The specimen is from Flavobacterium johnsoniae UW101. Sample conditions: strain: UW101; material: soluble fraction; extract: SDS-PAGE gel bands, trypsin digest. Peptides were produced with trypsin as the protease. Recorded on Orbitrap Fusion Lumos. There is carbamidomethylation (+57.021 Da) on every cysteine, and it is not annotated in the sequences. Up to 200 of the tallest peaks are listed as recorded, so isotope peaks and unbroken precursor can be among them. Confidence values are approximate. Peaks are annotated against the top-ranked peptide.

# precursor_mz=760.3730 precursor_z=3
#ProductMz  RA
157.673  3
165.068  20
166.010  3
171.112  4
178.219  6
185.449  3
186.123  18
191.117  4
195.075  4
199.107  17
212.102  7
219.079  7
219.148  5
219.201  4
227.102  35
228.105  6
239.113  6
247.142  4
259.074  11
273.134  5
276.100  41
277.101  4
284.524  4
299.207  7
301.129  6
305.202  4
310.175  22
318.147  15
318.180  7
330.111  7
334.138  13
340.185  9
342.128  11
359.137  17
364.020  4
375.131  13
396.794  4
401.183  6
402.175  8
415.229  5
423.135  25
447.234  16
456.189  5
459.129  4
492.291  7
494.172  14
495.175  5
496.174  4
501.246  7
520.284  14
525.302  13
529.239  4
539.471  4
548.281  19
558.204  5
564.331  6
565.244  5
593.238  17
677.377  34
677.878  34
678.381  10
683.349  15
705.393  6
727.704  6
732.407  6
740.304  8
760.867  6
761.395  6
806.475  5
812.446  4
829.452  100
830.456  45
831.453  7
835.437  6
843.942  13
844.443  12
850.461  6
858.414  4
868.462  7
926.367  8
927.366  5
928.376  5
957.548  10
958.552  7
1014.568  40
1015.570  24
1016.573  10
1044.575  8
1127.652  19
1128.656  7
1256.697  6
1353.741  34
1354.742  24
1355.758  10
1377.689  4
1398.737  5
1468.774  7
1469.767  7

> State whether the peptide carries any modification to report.
Yes, the peptide carries oxidation on M1 and oxidation on M3.

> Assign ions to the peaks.
mz,ion
171.112,int(AV)
186.123,int(GK)
199.107,int(PE-CO)
212.102,b2-CH4SO
219.079,int(M(ox)A)
219.148,int(VF-CO)
227.102,int(PE)
228.105,int(PE) M+1
239.113,int(TH)
247.142,int(VF)
259.074,b2-NH3
273.134,int(HY-CO)
276.100,b2
277.101,b2 M+1
299.207,int(IGK)
301.129,int(HY)
310.175,y2
318.147,int(M(ox)AV)
318.180,int(AVF)
334.138,int(FAD)
340.185,int(PEI)
342.128,int(DPE)
359.137,b3-CH4SO
402.175,int(THY)
415.229,y7^2
423.135,b3
447.234,y3
494.172,b4
495.175,b4 M+1
520.284,int(PAITH)
525.302,int(PEIGK)
529.239,b5-CH4SO
548.281,y4
564.331,y10^2
565.244,a5
593.238,b5
677.377,y12^2
677.878,y12^2 M+1
678.381,y12^2 M+2
683.349,int(PAITHY)
732.407,y6
740.304,b6
829.452,y7
830.456,y7 M+1
831.453,y7 M+2
835.437,y15-NH3^2
843.942,y15^2
844.443,y15^2 M+1
926.367,b8
927.366,b8 M+1
928.376,b8 M+2
957.548,y8
958.552,y8 M+1
1014.568,y9
1015.570,y9 M+1
1016.573,y9 M+2
1127.652,y10
1128.656,y10 M+1
1256.697,y11
1353.741,y12
1354.742,y12 M+1
1468.774,y13
1469.767,y13 M+1

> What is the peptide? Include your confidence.
M(ox)QM(ox)AVFADPEIGKPAITHYK
Conf.: 99%